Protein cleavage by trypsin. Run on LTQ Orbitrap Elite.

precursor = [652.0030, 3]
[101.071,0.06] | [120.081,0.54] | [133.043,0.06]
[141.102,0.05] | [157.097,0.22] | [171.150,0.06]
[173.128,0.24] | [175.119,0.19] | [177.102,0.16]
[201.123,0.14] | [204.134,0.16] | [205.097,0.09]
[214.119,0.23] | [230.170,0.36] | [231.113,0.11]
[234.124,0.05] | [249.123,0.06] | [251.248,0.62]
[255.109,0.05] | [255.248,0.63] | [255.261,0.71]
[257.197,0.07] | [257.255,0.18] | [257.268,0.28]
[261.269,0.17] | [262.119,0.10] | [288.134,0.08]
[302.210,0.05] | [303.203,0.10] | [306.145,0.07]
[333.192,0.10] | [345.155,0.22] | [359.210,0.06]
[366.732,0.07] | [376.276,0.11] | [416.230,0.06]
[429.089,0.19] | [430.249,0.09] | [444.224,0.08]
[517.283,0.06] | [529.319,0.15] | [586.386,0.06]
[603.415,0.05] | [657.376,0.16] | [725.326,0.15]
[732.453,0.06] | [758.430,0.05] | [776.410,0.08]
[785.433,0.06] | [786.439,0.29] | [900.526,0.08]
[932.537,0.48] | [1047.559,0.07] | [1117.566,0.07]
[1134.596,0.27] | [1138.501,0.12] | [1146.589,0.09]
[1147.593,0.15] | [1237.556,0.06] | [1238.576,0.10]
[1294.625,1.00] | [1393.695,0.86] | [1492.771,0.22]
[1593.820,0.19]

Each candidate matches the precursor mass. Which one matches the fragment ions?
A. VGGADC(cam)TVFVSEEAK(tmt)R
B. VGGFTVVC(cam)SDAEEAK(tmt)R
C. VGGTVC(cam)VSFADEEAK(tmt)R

B. Tally of matched b and y ions: 7 for A, 14 for B and 8 for C.

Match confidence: 0.99
Ions assigned: 120.081: imm. F; 133.043: imm. C(cam); 157.097: b2; 175.119: y1; 214.119: b3; 230.170: cleaved tag; 262.119: internal-GGF; 288.134: internal-GFT-H2O; 302.210: y3^2; 306.145: internal-GFT; 366.732: y4^2; 444.224: b5-H2O; 586.386: y3-NH3; 603.415: y3; 732.453: y4; 932.537: y6; 1047.559: y7; 1117.566: y8-NH3; 1134.596: y8; 1294.625: y9; 1393.695: y10; 1492.771: y11; 1593.820: y12